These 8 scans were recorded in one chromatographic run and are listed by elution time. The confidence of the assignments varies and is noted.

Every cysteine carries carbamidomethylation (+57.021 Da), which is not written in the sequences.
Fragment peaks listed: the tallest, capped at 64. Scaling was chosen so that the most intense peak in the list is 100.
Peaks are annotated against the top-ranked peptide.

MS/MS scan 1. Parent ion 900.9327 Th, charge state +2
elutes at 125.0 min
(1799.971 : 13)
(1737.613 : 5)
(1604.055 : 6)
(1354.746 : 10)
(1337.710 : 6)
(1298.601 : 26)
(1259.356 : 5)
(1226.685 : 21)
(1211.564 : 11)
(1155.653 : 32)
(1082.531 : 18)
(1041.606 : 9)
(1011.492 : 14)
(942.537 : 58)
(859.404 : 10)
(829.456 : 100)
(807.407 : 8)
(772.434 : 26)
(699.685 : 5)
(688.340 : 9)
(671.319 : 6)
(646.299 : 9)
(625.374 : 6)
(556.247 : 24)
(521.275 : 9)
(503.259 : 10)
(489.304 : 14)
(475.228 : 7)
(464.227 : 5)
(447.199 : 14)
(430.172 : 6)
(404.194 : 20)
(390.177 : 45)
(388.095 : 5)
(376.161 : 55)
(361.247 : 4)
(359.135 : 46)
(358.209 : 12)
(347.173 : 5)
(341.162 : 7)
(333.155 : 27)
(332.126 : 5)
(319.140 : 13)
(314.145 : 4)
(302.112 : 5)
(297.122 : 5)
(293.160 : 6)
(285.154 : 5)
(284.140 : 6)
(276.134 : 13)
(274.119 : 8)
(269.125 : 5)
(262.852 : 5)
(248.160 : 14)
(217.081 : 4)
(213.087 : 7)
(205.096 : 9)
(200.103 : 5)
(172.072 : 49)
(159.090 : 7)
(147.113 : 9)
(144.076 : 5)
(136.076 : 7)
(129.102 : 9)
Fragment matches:
* 147.113 = y(1) +K
* 248.160 = y(2) +T
* 361.247 = y(3) +L
* 521.275 = y(4) +C
* 807.407 = y(7) +NTA
* 1011.492 = y(9) +GF
* 1082.531 = y(10) +A
* 1211.564 = y(11) +E
* 1298.601 = y(12) +S
* 333.155 = b(3) +(carb)-AAF
* 390.177 = b(4) +G
* 503.259 = b(5) +L
* 129.102 = y(1)-H2O
* 276.134 = int AFG
* 319.140 = int GFN
Top candidate: (carb)-AAFGLSEAGFNTACLTK (prob. 85%) / another sequence or form (prob. 15%)
Theoretical neutral mass: 1799.8512 Da; Error: -0.2 ppm; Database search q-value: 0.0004; Observed mass: 1799.851 Da; Order not shown by the fragments: A1-F3, G9-F10, N11-A13

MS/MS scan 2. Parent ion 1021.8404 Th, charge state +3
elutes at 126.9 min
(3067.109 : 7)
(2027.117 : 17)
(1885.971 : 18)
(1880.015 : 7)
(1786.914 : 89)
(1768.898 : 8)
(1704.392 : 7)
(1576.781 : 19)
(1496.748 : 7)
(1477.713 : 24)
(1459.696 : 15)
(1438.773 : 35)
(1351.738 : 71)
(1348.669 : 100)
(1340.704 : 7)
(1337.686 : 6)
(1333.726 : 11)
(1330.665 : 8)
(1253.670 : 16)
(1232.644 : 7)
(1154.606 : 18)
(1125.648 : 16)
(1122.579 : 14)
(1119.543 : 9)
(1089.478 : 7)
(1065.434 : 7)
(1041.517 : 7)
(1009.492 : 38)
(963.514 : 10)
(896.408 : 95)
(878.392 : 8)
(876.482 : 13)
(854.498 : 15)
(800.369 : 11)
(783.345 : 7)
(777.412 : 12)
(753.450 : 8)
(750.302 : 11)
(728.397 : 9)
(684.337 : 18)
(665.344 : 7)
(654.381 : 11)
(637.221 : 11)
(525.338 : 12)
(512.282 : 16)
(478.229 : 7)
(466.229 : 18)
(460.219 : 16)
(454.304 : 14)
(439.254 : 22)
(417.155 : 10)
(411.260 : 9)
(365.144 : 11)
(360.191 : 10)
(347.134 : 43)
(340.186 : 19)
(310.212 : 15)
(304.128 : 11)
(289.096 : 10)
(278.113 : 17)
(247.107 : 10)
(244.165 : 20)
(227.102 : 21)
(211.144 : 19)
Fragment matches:
* 512.282 = y(4)
* 896.408 = y(8)
* 1009.492 = y(9) +L
* 1122.579 = y(10) +I
* 1348.669 = y(12) +PE
* 1477.713 = y(13) +E
* 1576.781 = y(14) +V
* 1786.914 = y(16) +PI
* 1885.971 = y(17) +V
* 278.113 = b(2) +(carb)-YA
* 365.144 = b(3) +S
* 478.229 = b(4) +I
* 1065.434 = b(9)
* 878.392 = y(8)-H2O
* 1330.665 = y(12)-H2O
* 1459.696 = y(13)-H2O
* 1768.898 = y(16)-H2O
* 347.134 = b(3)-H2O
* 460.219 = b(4)-H2O
* 211.144 = int PI
* 227.102 = int EP
* 289.096 = int CQ
* 310.212 = int IVP
* 340.186 = int PEI
* 417.155 = int CQQ
* 439.254 = int PIVE
* 637.221 = int PDGDHD
* 665.344 = int PIVEPE
Top candidate: (carb)-YASICQQNGIVPIVEPEILPDGDHDLK (prob. 90%)
Theoretical neutral mass: 3062.5019 Da; Error: -0.8 ppm; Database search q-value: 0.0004; Observed mass: 3062.499 Da; Order not shown by the fragments: Y1-A2, C5-G9, P12-I13, P16-E17, P20-D23, H24-K27

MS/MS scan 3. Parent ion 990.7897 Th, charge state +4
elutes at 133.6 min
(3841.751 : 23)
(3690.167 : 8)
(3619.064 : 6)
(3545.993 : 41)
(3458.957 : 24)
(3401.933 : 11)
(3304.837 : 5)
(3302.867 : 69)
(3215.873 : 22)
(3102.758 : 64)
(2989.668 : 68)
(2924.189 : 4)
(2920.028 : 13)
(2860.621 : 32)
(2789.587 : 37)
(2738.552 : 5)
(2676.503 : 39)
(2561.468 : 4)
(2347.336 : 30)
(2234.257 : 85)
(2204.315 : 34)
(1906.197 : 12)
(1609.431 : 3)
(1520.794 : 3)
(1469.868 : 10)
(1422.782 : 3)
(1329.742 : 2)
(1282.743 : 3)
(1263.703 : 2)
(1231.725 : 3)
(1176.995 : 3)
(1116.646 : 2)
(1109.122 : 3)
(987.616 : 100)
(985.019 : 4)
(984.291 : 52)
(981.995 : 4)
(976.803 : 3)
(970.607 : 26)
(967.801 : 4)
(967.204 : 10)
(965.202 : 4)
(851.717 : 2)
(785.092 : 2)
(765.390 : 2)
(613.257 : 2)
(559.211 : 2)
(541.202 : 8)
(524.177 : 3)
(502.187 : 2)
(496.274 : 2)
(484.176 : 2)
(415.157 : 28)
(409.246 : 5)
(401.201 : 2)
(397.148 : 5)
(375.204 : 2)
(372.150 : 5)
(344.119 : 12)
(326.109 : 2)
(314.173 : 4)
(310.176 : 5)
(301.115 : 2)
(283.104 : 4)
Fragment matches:
* 310.176 = y(2) +YK
* 409.246 = y(3) +V
* 1469.868 = y(12)
* 2234.257 = y(19)
* 2347.336 = y(20) +L
* 2561.468 = y(22) +TI
* 2676.503 = y(23) +D
* 2789.587 = y(24) +L
* 2860.621 = y(25) +A
* 2989.668 = y(26) +E
* 3102.758 = y(27) +L
* 3302.867 = y(29) +SL
* 3401.933 = y(30) +V
* 3458.957 = y(31) +G
* 3545.993 = y(32) +S
* 344.119 = b(3) +(carb)-EGN
* 415.157 = b(4) +A
* 502.187 = b(5) +S
* 559.211 = b(6) +G
* 1109.122 = y(19)-NH3++
* 1329.742 = y(23)-H2O++
* 326.109 = b(3)-H2O
* 397.148 = b(4)-H2O
* 484.176 = b(5)-H2O
* 541.202 = b(6)-H2O
* 314.173 = int LEA
* 401.201 = int ALDT
Top candidate: (carb)-EGNASGVSLLEALDTILPPTRPTDKPLRLPLQDVYK (prob. 35%) / another sequence or form (prob. 65%)
Observed mass: 3959.130 Da

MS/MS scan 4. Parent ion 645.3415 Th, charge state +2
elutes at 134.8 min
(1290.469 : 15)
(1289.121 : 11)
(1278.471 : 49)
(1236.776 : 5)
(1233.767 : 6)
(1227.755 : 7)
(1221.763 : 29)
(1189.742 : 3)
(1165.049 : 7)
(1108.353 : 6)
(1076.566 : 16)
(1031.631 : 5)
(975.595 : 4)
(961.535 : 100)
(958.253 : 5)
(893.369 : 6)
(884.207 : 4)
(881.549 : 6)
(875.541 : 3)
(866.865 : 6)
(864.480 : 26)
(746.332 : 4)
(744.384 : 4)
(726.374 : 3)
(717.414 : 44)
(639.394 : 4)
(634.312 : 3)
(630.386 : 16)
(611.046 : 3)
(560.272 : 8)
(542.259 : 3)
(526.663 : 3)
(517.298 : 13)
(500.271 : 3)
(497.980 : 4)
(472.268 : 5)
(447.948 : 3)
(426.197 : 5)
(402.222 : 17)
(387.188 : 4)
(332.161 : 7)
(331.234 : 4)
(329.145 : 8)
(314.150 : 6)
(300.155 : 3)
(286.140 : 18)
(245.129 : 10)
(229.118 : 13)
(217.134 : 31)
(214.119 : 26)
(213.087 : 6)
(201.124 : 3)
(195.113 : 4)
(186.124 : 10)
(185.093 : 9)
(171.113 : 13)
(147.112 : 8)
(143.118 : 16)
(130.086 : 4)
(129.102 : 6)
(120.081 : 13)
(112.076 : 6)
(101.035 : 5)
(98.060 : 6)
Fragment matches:
* 147.112 = y(1) +K
* 331.234 = y(3) +LA
* 517.298 = y(5) +DA
* 630.386 = y(6) +L
* 717.414 = y(7) +S
* 864.480 = y(8) +F
* 961.535 = y(9) +P
* 1076.566 = y(10) +D
* 101.035 = b(1) +(carb)-G
* 214.119 = b(2) +I
* 329.145 = b(3) +D
* 426.197 = b(4) +P
* 129.102 = y(1)-H2O
* 130.086 = y(1)-NH3
* 201.124 = y(2)-NH3
* 500.271 = y(5)-NH3
* 472.268 = y(9)-H2O++
* 186.124 = a(2)
* 185.093 = int DP-CO
* 213.087 = int DP
* 217.134 = int PF-CO
* 229.118 = int ID
* 245.129 = int PF
* 300.155 = int LDA
* 314.150 = int PFS-H2O
* 332.161 = int PFS
* 387.188 = int SLDA
* 560.272 = int PFSLD
* 120.081 = imm F
Top candidate: (carb)-GIDPFSLDALAK (prob. 85%) / another sequence or form (prob. 15%)
Theoretical neutral mass: 1288.6663 Da; Error: +1.7 ppm; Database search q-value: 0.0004; Observed mass: 1288.668 Da; Order not shown by the fragments: D8-A9, L10-A11

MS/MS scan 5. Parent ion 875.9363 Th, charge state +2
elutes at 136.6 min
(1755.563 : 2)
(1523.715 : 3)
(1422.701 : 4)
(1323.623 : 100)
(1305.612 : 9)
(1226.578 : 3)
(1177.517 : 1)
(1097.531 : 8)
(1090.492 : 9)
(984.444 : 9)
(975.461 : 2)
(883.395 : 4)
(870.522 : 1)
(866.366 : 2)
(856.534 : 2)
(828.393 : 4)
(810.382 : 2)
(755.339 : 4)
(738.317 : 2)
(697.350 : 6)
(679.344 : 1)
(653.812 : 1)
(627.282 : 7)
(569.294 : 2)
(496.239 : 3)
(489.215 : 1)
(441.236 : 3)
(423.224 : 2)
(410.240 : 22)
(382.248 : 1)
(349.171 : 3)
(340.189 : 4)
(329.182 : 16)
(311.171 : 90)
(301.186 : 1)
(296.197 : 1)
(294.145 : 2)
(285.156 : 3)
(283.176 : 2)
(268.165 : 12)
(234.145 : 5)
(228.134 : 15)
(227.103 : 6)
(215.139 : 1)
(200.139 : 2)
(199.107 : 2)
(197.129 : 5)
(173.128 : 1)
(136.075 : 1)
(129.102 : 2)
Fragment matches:
* 234.145 = y(2) +SK
* 349.171 = y(3) +D
* 496.239 = y(4) +F
* 627.282 = y(5) +M
* 755.339 = y(6) +Q
* 883.395 = y(7) +Q
* 984.444 = y(8) +T
* 1097.531 = y(9) +L
* 1226.578 = y(10) +E
* 1323.623 = y(11) +P
* 1422.701 = y(12) +V
* 228.134 = b(2) +(carb)-AL
* 329.182 = b(3) +T
* 129.102 = y(1)-H2O
* 738.317 = y(6)-NH3
* 866.366 = y(7)-NH3
* 1305.612 = y(11)-H2O
* 311.171 = b(3)-H2O
* 410.240 = b(4)-H2O
* 200.139 = a(2)
* 301.186 = a(3)
* 197.129 = int VP
* 199.107 = int PE-CO
* 215.139 = int LT
* 227.103 = int PE
* 340.189 = int PEL
* 441.236 = int PELT
* 489.215 = int TQQM
* 569.294 = int PELTQ
* 697.350 = int PELTQQ
Top candidate: (carb)-ALTVPELTQQMFDSK (prob. 85%) / another sequence or form (prob. 15%)
Theoretical neutral mass: 1749.8607 Da; Error: -1.5 ppm; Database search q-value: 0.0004; Observed mass: 1749.858 Da; Order not shown by the fragments: A1-L2, S14-K15

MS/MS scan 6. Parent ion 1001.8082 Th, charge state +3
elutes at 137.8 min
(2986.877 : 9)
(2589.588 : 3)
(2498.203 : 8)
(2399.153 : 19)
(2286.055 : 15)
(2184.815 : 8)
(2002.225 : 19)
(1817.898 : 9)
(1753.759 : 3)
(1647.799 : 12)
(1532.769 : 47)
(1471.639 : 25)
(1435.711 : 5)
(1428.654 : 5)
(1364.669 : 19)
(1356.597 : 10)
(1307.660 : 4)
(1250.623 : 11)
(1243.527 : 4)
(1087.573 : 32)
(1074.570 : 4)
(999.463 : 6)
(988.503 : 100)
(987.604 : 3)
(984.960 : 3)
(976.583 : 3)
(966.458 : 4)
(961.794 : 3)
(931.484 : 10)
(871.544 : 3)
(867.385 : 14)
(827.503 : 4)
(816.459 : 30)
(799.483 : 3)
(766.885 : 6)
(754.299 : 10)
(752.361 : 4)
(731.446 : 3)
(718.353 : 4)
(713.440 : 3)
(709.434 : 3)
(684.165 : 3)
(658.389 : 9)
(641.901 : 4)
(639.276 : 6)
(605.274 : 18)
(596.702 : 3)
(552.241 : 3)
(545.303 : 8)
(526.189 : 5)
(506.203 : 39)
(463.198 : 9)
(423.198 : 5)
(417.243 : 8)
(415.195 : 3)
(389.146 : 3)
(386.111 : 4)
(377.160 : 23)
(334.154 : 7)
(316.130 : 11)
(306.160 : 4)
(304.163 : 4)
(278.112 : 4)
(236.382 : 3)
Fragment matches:
* 304.163 = y(2) +ER
* 417.243 = y(3) +L
* 545.303 = y(4) +Q
* 658.389 = y(5) +L
* 816.459 = y(7) +SA
* 931.484 = y(8) +D
* 988.503 = y(9) +G
* 1087.573 = y(10) +V
* 1250.623 = y(11) +Y
* 1307.660 = y(12) +G
* 1364.669 = y(13) +G
* 1435.711 = y(14) +A
* 1532.769 = y(15) +P
* 766.885 = y(15)++
* 1647.799 = y(16) +D
* 1817.898 = y(18) +GI
* 2286.055 = y(22)
* 2399.153 = y(23) +I
* 2498.203 = y(24) +V
* 377.160 = b(2) +(carb)-FW
* 506.203 = b(3) +E
* 605.274 = b(4) +V
* 718.353 = b(5) +I
* 1243.527 = b(10)
* 1356.597 = b(11) +I
* 1471.639 = b(12) +D
* 1753.759 = b(16)
* 999.463 = b(18)-H2O++
* 278.112 = int GGY
* 316.130 = int WE
* 415.195 = int WEV
* 423.198 = int HGID
Top candidate: (carb)-FWEVISDEHGIDPAGGYVGDSALQLER (prob. 85%) / another sequence or form (prob. 15%)
Theoretical neutral mass: 3002.4046 Da; Error: -0.6 ppm; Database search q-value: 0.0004; Observed mass: 3002.403 Da; Order not shown by the fragments: F1-W2, S6-H9, S21-A22, E26-R27

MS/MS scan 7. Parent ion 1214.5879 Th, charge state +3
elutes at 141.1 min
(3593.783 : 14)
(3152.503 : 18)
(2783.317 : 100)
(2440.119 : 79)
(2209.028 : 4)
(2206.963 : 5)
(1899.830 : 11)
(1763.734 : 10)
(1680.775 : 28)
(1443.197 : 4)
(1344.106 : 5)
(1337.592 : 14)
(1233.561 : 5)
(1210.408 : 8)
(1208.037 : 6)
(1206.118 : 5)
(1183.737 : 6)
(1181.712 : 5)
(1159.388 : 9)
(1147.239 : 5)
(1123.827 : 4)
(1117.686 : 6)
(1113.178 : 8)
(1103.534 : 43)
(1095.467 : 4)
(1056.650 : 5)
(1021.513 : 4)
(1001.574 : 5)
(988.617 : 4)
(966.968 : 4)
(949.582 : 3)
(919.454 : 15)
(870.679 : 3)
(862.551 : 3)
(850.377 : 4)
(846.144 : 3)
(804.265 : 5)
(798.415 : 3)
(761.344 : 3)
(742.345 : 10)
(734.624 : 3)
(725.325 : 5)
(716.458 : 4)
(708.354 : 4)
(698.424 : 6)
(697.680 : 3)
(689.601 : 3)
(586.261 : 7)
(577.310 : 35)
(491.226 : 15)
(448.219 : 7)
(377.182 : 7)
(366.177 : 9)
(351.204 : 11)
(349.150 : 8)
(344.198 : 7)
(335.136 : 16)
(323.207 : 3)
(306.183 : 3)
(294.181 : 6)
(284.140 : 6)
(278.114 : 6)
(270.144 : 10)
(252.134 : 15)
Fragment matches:
* 294.181 = y(2) +FK
* 577.310 = y(4) +PW
* 708.354 = y(5) +M
* 919.454 = y(7) +PN
* 1899.830 = y(16)
* 2440.119 = y(21)
* 2783.317 = y(24) +PFV
* 377.182 = b(3) +(carb)-IGY
* 491.226 = b(4) +N
* 1103.534 = b(10)
* 742.345 = b(7)-H2O
* 252.134 = int PAT-H2O
* 270.144 = int PAT
* 278.114 = int YN
* 284.140 = int PW
* 335.136 = int GYN
* 344.198 = int VPF
Top candidate: (carb)-IGYNPATVPFVPISGWHGDNMLEPSPNMPWFK (prob. 40%) / another sequence or form (prob. 60%)
Observed mass: 3640.742 Da

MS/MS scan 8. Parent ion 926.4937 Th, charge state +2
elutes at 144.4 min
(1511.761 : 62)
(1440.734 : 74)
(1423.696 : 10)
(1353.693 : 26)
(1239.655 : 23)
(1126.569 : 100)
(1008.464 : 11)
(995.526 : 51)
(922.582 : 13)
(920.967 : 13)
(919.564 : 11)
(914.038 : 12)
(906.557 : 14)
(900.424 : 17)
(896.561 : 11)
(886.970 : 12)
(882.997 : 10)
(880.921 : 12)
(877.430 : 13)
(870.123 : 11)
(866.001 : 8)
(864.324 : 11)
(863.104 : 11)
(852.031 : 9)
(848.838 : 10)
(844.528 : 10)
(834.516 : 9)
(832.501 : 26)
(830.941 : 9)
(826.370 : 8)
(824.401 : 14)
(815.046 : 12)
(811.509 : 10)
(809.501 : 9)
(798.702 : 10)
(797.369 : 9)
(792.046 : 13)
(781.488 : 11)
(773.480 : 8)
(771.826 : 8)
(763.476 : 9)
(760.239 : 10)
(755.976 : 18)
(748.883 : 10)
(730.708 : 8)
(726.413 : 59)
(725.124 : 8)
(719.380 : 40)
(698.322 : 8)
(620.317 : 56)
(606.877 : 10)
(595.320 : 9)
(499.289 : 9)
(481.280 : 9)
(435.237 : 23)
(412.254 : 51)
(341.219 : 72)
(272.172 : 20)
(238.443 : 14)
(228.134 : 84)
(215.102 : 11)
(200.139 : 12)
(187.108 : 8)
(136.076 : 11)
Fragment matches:
* 272.172 = y(2) +PR
* 435.237 = y(3) +Y
* 620.317 = y(5) +GQ
* 719.380 = y(6) +V
* 995.526 = y(8) +YI
* 1126.569 = y(9) +M
* 1239.655 = y(10) +I
* 1353.693 = y(11) +N
* 1440.734 = y(12) +S
* 1511.761 = y(13) +A
* 228.134 = b(2) +(carb)-AI
* 341.219 = b(3) +I
* 412.254 = b(4) +A
* 499.289 = b(5) +S
* 726.413 = b(7) +NI
* 1423.696 = y(12)-NH3
* 481.280 = b(5)-H2O
* 595.320 = b(6)-H2O
* 200.139 = a(2)
* 136.076 = imm Y
Top candidate: (carb)-AIIASNIMYIVGQYPR (prob. 90%)
Theoretical neutral mass: 1850.9713 Da; Error: +0.8 ppm; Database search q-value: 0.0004; Observed mass: 1850.973 Da; Order not shown by the fragments: A1-I2, Y9-I10, G12-Q13, P15-R16

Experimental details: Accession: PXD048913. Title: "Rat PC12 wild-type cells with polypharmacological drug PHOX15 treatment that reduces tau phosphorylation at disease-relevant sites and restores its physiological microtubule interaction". Taxonomy: Rattus norvegicus. The study tests whether the 2-phenyloxazole compound PHOX15, which inhibits tau aggregation and the tau kinases GSK3β and Cdk5, changes protein levels and phosphorylation in neuronal cells. Neuronally differentiated rat PC12 cells were treated with PHOX15 or DMSO carrier and analysed by label-free proteomics and TiO2-enriched phosphoproteomics. NGF-differentiated PC12 cells were lysed in 8 M urea, reduced, alkylated and digested with trypsin/Lys-C; phosphopeptides were enriched with TiO2. Nano-LC on a PepMap C18 column, 180 min gradient, Q Exactive, label-free quantification. Protease: trypsin. The instrument used was Q Exactive.